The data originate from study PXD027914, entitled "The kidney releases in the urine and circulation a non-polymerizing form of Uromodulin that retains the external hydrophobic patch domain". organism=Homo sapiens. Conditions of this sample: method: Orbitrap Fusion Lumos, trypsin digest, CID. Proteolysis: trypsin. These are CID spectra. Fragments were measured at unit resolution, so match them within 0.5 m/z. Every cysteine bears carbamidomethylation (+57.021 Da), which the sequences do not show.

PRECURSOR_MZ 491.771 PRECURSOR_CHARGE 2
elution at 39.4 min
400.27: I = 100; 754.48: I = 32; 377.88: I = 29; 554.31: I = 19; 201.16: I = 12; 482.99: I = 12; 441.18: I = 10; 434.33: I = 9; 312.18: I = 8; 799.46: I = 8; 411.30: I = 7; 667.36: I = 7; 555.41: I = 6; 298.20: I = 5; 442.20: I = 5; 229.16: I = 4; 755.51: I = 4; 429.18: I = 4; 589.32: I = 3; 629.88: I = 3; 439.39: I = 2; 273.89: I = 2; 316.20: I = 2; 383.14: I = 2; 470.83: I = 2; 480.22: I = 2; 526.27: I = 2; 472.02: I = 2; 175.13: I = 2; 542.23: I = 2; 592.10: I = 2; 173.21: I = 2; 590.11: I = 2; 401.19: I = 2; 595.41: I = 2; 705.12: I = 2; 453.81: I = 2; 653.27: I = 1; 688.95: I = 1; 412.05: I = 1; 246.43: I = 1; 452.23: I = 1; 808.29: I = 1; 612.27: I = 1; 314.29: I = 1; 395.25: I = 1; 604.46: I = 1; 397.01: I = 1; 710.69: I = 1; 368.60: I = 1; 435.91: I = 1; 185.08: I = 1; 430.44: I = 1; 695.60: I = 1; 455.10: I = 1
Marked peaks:
312.18 → y2
441.18 → y3
554.31 → y4
667.36 → y5
754.48 → y6
377.88 → y6++
434.33 → y7++
229.16 → b2
316.20 → b3
429.18 → b4
298.20 → b3-H2O
411.30 → b4-H2O
201.16 → a2
482.99 → precursor-H2O++
555.41 → y4 isotope
755.51 → y6 isotope
Top candidate: DISLLEHR [very strong, 99%]
Mods: none
Molecular formula: C42H71N13O14
Monoisotopic mass: 981.5243 Da
Cleavages seen: 6 of 7
Protein match: Uromodulin (UMOD, P07911)
Protein's organism: Homo sapiens
Peptide ends: one end was not made by the enzyme
Order not shown by the fragments: H7-R8